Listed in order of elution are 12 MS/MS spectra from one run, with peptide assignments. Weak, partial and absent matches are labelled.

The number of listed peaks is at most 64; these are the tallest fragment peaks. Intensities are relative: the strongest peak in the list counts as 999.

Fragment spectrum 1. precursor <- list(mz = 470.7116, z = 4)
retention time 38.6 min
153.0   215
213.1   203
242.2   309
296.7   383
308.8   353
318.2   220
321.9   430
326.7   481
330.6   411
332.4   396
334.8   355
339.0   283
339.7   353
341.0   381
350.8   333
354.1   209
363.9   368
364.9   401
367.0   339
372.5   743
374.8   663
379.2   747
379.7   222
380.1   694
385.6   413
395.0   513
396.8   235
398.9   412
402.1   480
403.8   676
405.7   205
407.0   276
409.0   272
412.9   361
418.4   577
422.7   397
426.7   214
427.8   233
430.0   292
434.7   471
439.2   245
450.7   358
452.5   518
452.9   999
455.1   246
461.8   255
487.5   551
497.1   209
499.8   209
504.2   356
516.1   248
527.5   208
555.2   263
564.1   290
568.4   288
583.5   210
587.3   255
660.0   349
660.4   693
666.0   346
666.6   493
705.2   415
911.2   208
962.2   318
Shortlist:
- LDGGKSGM[Oxidation]FSSHPGSEDR (good, 90%)
Elemental formula: C76H118N24O30S
Peak identities: 422.7 = y11^3+; 455.1 = b9^2+; 587.3 = a7; 660.4 = y6; 705.2 = y13^2+

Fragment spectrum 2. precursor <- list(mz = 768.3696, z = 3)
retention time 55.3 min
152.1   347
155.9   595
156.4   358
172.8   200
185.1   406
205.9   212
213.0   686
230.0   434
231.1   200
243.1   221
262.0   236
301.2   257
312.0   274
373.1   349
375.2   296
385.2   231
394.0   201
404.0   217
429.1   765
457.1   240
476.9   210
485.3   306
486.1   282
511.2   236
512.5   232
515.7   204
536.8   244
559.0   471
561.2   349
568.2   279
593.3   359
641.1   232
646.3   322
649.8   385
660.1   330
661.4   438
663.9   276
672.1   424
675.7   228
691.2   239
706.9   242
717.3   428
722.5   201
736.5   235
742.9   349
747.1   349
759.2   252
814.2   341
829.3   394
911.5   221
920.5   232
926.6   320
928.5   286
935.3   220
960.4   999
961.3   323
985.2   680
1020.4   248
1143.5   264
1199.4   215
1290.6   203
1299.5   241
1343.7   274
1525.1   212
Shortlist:
- LVPM[Oxidation]QSEGQTQQTEAAAAANKN (tentative, 60%)
- anything else (tentative, 40%)
Peak identities: 185.1 = a2; 213.0 = b2; 243.1 = y2-18; 375.2 = y3; 457.1 = b4; 568.2 = b5-17; 641.1 = y7-18; 672.1 = b12^2+ or b6; 920.5 = b18-18^2+; 960.4 = y10; 961.3 = y10 isotope; 1343.7 = b12

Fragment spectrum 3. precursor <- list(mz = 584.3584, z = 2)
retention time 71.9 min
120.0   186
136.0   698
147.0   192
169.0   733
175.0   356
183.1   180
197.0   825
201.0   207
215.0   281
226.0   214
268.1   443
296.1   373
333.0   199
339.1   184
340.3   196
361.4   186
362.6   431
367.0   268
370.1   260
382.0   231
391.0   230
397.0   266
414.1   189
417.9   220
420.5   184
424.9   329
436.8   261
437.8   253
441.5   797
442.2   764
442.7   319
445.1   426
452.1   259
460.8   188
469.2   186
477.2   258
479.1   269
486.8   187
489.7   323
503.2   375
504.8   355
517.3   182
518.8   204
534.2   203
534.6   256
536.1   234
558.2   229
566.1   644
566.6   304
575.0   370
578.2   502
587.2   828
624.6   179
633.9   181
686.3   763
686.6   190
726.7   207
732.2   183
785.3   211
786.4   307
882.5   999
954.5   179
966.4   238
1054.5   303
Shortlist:
- LTAPVVAAGAVAK (firm, 99%)
Elemental formula: C53H94N14O15 | From protein: Chorismate synthase (aroC, Q0KC14)
Peak identities: 147.0 = y1; 197.0 = b2-18; 201.0 = y2-17; 215.0 = b2; 268.1 = b3-18; 370.1 = y4-18; 442.2 = y10^2+; 445.1 = y5; 477.2 = y11^2+; 575.0 = prec-18^2+; 587.2 = y7; 686.3 = y8; 785.3 = y9; 882.5 = y10; 1054.5 = y12

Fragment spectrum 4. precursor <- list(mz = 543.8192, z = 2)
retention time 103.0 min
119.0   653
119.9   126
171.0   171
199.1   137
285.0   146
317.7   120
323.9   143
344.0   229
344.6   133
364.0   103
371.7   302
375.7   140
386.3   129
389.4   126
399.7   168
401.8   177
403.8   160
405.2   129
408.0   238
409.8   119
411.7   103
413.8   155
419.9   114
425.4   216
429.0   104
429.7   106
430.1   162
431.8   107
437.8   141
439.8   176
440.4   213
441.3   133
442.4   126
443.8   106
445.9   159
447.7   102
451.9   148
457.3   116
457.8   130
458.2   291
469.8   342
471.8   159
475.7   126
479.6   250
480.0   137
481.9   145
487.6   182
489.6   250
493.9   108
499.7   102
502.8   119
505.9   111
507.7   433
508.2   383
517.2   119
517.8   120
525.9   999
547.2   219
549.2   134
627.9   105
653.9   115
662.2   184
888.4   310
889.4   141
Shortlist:
- VVLLDQFPR (good, 90%)
Elemental formula: C51H83N13O13 | From protein: DUF924 domain-containing protein (H16_A1024, Q0KCV5)
Peak identities: 171.0 = a2; 199.1 = b2; 425.4 = b4; 547.2 = y4; 662.2 = y5; 888.4 = y7; 889.4 = y7 isotope

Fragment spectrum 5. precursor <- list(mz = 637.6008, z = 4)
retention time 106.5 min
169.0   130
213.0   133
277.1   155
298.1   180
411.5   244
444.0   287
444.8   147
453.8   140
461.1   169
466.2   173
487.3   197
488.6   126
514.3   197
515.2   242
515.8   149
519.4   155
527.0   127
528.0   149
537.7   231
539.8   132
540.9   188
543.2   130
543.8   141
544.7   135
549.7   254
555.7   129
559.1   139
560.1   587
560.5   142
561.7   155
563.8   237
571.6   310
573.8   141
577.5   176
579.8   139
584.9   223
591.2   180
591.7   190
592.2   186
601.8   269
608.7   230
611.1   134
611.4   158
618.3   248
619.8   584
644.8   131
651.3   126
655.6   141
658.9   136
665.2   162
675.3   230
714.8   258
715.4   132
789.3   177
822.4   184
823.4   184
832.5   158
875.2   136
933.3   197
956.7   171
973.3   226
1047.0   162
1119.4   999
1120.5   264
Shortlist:
- KLYADKLAAQNLVPAEFGDEKVK (good, 90%)
Elemental formula: C116H187N29O35 | From protein: 2-oxoglutarate dehydrogenase E1 component (odhA, Q59106)
Peak identities: 560.1 = y10^2+; 591.2 = b5; 608.7 = b11^2+; 618.3 = y5; 665.2 = b12^2+; 675.3 = y6; 822.4 = y7; 832.5 = b7; 1119.4 = y10; 1120.5 = y10 isotope

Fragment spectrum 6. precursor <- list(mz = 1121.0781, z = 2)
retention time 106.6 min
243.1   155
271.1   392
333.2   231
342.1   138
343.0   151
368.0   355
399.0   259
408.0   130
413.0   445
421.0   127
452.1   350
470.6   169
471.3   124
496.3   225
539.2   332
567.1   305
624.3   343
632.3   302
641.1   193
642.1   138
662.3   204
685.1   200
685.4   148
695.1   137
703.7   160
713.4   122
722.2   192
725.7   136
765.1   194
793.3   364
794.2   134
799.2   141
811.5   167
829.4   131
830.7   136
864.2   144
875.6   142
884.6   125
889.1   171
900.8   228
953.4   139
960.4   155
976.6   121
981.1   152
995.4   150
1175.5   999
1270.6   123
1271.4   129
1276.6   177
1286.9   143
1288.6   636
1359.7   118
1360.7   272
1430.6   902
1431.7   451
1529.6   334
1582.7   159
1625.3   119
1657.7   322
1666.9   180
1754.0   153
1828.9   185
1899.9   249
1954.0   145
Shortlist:
- GAAAAAGNGAVAALSQSQLGELGEK (firm, 99%)
Elemental formula: C93H157N29O35
Peak identities: 243.1 = a4; 271.1 = b4; 333.2 = y3; 342.1 = b5; 413.0 = b6; 452.1 = b7-18; 567.1 = b8-17; 624.3 = b9-17; 632.3 = y6; 641.1 = b9; 695.1 = b10-17; 793.3 = b11-18; 811.5 = b11; 829.4 = y17^2+; 864.2 = b12-18; 953.4 = b13; 960.4 = y9; 1175.5 = y11; 1270.6 = y12-18; 1288.6 = y12; 1359.7 = y13; 1430.6 = y14; 1431.7 = y14 isotope; 1529.6 = y15; 1582.7 = y16-18; 1657.7 = y17; 1666.9 = b20; 1828.9 = y19; 1899.9 = y20

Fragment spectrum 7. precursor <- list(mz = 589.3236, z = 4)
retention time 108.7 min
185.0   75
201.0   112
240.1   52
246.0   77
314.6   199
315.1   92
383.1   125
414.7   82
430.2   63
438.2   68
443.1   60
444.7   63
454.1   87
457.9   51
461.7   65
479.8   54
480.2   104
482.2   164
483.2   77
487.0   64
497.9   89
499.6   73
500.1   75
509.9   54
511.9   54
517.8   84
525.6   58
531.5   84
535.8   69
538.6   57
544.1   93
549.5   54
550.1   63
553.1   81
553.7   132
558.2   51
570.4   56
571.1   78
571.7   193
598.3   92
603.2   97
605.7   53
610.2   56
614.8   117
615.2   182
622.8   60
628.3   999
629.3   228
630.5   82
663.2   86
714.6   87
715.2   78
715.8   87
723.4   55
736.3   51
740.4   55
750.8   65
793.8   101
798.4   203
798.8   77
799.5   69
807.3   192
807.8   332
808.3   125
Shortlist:
- RVEAFKDIPTAAEQGLPGVEVK (good, 90%)
Elemental formula: C105H172N28O33 | From protein: Probable extra-cytoplasmic solute receptor (H16_A0198, Q0KF71)
Peak identities: 246.0 = y2; 314.6 = y6^2+; 438.2 = b4-18; 480.2 = b8^2+; 603.2 = b5; 615.2 = b11^2+; 628.3 = y6; 629.3 = y6 isotope; 723.4 = y7-18; 798.4 = y8; 807.8 = b15^2+

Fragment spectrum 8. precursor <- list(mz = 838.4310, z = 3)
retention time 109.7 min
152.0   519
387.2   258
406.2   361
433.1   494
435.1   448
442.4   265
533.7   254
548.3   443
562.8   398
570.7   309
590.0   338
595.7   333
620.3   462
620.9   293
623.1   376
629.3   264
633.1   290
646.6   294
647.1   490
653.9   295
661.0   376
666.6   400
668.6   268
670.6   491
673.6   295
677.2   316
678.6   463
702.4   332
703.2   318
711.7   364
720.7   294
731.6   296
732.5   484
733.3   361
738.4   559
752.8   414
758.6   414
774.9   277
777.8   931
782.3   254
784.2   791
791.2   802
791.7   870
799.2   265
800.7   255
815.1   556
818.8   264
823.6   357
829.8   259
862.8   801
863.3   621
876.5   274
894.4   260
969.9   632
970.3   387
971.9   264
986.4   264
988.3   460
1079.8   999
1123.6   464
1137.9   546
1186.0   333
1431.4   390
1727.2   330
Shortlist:
- AAPDGYTLGIATASTHGINPAVYPR (good, 90%)
Elemental formula: C112H173N31O35 | From protein: Probable extra-cytoplasmic solute receptor (H16_A1110, Q0KCM0)
Peak identities: 435.1 = y3; 647.1 = y19^3+; 702.4 = y6; 720.7 = y21^3+; 777.8 = y15^2+; 791.2 = y23^3+; 815.1 = y24^3+; 862.8 = y17^2+; 969.9 = y19^2+; 986.4 = y9; 1079.8 = y21^2+; 1123.6 = y10; 1137.9 = y22^2+; 1186.0 = y23^2+

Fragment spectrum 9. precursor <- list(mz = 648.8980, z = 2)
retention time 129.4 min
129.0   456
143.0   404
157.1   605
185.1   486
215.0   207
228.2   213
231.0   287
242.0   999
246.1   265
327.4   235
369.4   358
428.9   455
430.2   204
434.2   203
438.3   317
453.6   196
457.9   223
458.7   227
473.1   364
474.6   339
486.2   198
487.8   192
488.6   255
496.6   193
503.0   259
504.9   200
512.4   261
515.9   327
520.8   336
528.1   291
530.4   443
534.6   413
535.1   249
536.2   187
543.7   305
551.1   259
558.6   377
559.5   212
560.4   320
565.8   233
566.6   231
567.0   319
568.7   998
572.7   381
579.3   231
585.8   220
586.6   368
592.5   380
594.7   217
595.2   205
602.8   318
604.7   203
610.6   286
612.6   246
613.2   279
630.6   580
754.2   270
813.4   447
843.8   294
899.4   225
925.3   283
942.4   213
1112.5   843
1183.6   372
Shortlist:
- IAGLEAQLAALKV (firm, 99%)
Elemental formula: C59H105N15O17 | From protein: Hydrogenase maturation factor HypB (hypB2, Q7WXM8)
Peak identities: 157.1 = a2; 185.1 = b2; 228.2 = y2-18; 242.0 = b3; 246.1 = y2; 430.2 = y4; 592.5 = y12^2+; 813.4 = y8; 942.4 = y9; 1112.5 = y11; 1183.6 = y12

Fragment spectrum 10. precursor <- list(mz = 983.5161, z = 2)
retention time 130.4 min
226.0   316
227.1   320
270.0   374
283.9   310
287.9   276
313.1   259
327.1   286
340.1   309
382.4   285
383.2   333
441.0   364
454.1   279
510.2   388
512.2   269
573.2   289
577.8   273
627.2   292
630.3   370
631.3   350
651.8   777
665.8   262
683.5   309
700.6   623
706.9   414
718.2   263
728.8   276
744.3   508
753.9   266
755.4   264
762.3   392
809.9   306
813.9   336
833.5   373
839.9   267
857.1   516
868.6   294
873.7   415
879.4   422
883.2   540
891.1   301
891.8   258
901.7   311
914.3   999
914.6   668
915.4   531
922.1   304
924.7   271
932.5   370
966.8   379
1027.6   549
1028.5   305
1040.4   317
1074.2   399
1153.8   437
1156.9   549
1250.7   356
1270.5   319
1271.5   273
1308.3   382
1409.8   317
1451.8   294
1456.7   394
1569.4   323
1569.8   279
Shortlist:
- IAPDLDADQIGNIGDALVR (firm, 99%)
Elemental formula: C84H140N24O30 | From protein: Dihydroorotate dehydrogenase (quinone) (pyrD, Q0KBT4)
Peak identities: 510.2 = b5; 573.2 = y5; 630.3 = y6; 728.8 = y14^2+; 891.8 = y17^2+; 914.3 = y9; 1027.6 = y10; 1028.5 = y10 isotope; 1270.5 = y12; 1271.5 = y12 isotope; 1456.7 = y14; 1569.8 = y15

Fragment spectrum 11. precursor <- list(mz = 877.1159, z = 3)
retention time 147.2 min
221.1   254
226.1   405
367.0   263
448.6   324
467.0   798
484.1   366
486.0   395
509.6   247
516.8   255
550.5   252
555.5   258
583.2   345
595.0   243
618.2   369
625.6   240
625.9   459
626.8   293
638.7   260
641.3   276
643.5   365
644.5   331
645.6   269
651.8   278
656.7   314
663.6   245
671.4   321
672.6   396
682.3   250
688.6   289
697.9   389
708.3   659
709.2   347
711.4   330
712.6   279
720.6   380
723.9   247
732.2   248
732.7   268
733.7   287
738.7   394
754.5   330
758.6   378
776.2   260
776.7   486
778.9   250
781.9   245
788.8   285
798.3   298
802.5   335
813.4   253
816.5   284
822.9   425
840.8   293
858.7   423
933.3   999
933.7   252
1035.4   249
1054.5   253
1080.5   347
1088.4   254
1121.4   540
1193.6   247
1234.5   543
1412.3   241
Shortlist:
- SDIPQVMNGLGVAIISTPQGLM[Oxidation]TDR (tentative, 60%)
- anything else (tentative, 40%)
Peak identities: 708.3 = y6; 709.2 = y6 isotope; 778.9 = y15-18^2+; 798.3 = b16^2+; 933.3 = y8; 1121.4 = y10; 1193.6 = b12-18; 1234.5 = y11

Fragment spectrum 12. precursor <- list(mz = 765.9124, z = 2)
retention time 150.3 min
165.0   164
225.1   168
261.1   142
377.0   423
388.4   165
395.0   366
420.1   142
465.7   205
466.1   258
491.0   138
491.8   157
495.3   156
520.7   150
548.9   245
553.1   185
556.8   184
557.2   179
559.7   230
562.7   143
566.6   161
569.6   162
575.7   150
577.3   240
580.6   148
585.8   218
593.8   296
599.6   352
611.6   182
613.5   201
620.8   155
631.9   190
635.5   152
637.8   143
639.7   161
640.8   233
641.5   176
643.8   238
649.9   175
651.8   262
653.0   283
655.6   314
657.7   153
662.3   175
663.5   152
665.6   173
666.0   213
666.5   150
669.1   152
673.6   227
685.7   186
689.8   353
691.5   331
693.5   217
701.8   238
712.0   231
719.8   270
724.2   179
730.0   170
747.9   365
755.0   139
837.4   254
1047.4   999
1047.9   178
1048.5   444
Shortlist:
- [Gln->pyro-Glu]-QLSTAPLLAETFTR (good, 90%)
Elemental formula: C69H111N17O22 | From protein: Ribose-phosphate pyrophosphokinase (prsA, Q0KEP8)
Peak identities: 225.1 = b2; 395.0 = b4-18; 466.1 = b5-18; 559.7 = y10^2+; 653.0 = y5; 724.2 = y6; 837.4 = y7; 1047.4 = y9

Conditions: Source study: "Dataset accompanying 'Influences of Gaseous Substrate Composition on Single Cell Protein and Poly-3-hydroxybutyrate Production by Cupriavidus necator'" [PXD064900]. Sample organism: Cupriavidus necator H16. The sample: strain: H16 (ATCC 17699); material: cell pellet; medium: defined minimal medium DSM 55 modified. Proteins were cut into peptides with trypsin. Spectra from Orbitrap Fusion Lumos. Fragment m/z values are accurate only to about 0.5.